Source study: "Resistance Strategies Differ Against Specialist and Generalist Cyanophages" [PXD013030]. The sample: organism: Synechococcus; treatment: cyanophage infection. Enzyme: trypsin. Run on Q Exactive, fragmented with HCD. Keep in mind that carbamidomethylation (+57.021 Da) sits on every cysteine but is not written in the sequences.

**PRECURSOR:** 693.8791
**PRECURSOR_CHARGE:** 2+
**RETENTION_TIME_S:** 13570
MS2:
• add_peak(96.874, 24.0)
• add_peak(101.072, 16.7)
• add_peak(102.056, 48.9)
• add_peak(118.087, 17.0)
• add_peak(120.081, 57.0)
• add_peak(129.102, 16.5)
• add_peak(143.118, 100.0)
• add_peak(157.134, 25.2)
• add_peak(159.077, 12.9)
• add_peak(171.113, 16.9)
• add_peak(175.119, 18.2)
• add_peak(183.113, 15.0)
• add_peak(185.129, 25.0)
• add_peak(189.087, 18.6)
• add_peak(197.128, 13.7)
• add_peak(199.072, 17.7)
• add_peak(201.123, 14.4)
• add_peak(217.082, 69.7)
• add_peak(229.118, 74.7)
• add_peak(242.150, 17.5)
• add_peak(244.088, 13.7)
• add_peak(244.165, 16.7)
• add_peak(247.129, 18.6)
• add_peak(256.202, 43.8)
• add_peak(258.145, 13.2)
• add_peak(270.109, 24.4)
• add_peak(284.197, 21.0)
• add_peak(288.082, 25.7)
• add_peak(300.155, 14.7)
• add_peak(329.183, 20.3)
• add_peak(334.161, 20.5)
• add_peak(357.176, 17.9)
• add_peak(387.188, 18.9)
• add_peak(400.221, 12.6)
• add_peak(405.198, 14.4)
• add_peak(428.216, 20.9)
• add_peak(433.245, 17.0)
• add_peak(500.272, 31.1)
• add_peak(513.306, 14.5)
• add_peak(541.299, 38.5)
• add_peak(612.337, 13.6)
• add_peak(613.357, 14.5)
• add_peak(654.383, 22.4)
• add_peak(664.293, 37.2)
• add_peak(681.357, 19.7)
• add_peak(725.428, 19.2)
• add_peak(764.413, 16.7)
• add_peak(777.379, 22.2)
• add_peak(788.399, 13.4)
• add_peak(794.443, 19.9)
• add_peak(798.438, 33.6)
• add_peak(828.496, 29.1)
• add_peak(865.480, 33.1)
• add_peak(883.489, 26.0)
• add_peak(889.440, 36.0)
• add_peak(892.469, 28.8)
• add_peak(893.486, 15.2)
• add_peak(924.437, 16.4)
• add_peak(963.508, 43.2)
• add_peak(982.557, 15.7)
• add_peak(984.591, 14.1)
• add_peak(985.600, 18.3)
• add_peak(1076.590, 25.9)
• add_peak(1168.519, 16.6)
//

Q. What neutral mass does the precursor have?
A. It is 1385.744 Da, since (m/z − 1.00728) × 2 gives that value.

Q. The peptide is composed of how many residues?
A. Length: 14 residues.

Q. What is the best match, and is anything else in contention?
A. ALDQLLASAVASEV
Reliability: near certain

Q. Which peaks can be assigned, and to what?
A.
- y2-18, 229.118
- imm(E), 102.056
- b5, 541.299
- b9-18, 865.480
- b9, 883.489
- a2, 157.134
- b2, 185.129
- b6, 654.383
- b4, 428.216
- y3, 334.161
- int ASAV, 329.183
- b8-18, 794.443
- y4-18, 387.188
- y2, 247.129
- int LDQ, 357.176
- int AVA, 242.150
- y1, 118.087
- imm(Q), 101.072
- b10, 982.557
- b3, 300.155
- a5, 513.306
- y4, 405.198
- int SAV, 258.145
- a4, 400.221